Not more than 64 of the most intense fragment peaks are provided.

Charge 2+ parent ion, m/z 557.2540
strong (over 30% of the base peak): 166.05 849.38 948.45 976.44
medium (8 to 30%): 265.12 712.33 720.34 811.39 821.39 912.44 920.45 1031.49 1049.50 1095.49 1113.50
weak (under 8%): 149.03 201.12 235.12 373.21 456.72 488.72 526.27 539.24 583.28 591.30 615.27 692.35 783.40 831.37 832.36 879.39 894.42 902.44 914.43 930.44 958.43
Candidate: HPREAEEVM[+15.9949]
Assignment confidence: almost certain
Runners-up: -
Modifications: oxidation on M9 | Chemical formula: C45H72N14O17S | Monoisotopic mass: 1112.4921 Da | Matched intensity: 83% | Source protein: Ribonucleases P/MRP protein subunit POP1 (POP1, Q99575) | Organism: Homo sapiens | Measured neutral mass: 1112.493 Da | Stretches of unproven order: R3-A5
Fragment ions: y(1) = 166.05; y(2) = 265.12; y(7) = 879.39; y(8) = 976.44; y(8)++ = 488.72; b(2) = 235.12; b(5) = 591.30; b(6) = 720.34; b(7) = 849.38; b(8) = 948.45; y(2)-CH4SO = 201.12; y(8)-CH4SO = 912.44; y(8)-H2O = 958.43; b(3)-H2O = 373.21; b(7)-H2O = 831.37; b(7)-NH3 = 832.36; b(8)-H2O = 930.44; a(6) = 692.35; a(7) = 821.39; a(8) = 920.45; prec = 1113.50; int. PREAE = 583.28; int. PREAEE = 712.33

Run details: Origin (species): Homo sapiens. Sample conditions: strain: C1R.B*35:01; material: B-lymphoblastoid cells; genotype: transfected with HLA-B*35:01; treatment: uninfected; extract: HLA class I peptides immunopurified with W6/32 antibody; fraction: pool 8. These are peptides measured without any protease digest. Measured on Q Exactive.